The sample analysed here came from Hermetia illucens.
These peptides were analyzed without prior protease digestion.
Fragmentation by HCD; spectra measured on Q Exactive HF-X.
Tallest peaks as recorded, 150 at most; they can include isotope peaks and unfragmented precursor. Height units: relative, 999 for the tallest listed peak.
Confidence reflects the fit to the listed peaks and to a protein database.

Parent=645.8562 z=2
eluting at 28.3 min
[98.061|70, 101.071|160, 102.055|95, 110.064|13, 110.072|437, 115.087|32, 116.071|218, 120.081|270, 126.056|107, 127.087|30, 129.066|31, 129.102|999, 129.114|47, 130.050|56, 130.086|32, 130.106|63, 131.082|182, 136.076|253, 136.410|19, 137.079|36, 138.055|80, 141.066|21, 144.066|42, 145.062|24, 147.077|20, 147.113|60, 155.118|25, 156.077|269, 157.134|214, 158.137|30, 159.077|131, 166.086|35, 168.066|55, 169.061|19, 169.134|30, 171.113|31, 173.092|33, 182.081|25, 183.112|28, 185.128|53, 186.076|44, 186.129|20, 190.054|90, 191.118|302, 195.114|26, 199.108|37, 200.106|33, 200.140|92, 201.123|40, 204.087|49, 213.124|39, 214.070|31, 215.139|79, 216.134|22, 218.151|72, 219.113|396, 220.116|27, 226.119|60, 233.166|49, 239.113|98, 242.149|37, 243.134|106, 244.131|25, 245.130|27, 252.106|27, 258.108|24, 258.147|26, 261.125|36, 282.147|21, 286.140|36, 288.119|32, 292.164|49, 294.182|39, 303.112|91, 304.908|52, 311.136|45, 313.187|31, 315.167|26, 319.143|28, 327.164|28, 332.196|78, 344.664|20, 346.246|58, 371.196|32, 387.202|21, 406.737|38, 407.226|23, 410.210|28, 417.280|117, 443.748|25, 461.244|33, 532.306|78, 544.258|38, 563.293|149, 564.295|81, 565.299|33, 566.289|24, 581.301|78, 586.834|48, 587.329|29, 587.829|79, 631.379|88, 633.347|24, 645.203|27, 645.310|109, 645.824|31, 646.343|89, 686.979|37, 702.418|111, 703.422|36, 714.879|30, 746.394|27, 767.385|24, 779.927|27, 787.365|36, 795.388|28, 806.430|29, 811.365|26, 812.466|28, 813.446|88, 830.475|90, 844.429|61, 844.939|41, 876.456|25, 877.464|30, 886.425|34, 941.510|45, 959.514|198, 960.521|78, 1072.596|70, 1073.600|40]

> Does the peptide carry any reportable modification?
None to report.

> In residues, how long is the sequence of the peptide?
12 residues long.

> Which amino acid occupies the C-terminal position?
That is lysine (K).

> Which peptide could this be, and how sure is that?
AFIEQAVDAKAK
Chance of being right: 0.99
Runners-up: n/a

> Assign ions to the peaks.
y1-H2O at 129.10; b2 at 219.11; a2 at 191.12; imm. F at 120.08; y9 at 959.51; imm. Q at 101.07; y4 at 417.28; y7 at 702.42; imm. E at 102.06; y2-H2O at 200.14; y8 at 830.48; y6 at 631.38; y8-NH3 at 813.45; b3 at 332.20; y9 iso1 at 960.52; y5 at 532.31; y2 at 218.15; y10 at 1072.60; y1 at 147.11; y3 at 346.25; y9-H2O at 941.51; y2-NH3 at 201.12; y10 iso1 at 1073.60; y8-H2O 2+ at 406.74; internal AVD at 286.14; y7 iso1 at 703.42; b4 at 461.24; y1-NH3 at 130.09; internal IEQ at 371.20; y8-H2O at 812.47; b2 iso1 at 220.12; internal DAK at 315.17; y8-NH3 2+ at 407.23